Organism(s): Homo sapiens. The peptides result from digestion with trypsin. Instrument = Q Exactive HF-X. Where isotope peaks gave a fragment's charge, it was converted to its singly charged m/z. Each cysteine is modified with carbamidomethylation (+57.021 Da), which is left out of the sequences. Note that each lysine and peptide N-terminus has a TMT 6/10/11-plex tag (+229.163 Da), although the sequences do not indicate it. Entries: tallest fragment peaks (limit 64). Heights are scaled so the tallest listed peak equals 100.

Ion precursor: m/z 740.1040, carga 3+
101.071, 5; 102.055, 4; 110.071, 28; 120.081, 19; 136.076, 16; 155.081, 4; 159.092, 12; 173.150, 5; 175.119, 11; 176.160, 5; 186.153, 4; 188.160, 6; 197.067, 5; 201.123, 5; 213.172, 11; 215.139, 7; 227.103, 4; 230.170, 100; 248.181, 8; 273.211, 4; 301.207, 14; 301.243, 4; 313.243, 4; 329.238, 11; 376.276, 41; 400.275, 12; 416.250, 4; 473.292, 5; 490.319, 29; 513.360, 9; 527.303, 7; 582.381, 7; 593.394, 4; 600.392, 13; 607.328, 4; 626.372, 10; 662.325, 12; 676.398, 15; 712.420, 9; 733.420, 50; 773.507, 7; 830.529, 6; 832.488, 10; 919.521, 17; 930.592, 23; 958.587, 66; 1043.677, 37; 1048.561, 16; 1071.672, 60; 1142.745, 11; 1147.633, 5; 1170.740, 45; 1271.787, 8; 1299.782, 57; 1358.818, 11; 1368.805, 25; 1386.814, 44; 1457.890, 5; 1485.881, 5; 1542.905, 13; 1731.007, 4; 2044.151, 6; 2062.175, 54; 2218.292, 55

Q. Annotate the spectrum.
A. 376.276: y(1) +K | 490.319: y(2) +N | 676.398: y(3) +W | 733.420: y(4) +G | 832.488: y(5) +V | 919.521: y(6) +S | 1048.561: y(7) +E | 1147.633: y(8) +V | 416.250: b(1) +W | 773.507: b(2) +K | 830.529: b(3) +G | 958.587: b(4) +Q | 1071.672: b(5) +L | 1170.740: b(6) +V | 1299.782: b(7) +E | 1386.814: b(8) +S | 1485.881: b(9) +V | 1542.905: b(10) +G | 473.292: y(2)-NH3 | 1368.805: b(8)-H2O | 930.592: a(4) | 1043.677: a(5) | 1142.745: a(6) | 1271.787: a(7) | 1358.818: a(8) | 1457.890: a(9) | 2218.292: precursor | 101.071: Q immonium | 102.055: E immonium | 159.092: W immonium | 230.170: cleaved tag

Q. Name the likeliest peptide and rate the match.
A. WKGQLVESVGWNK
Confidence: very high, 99%
Competing matches: nothing close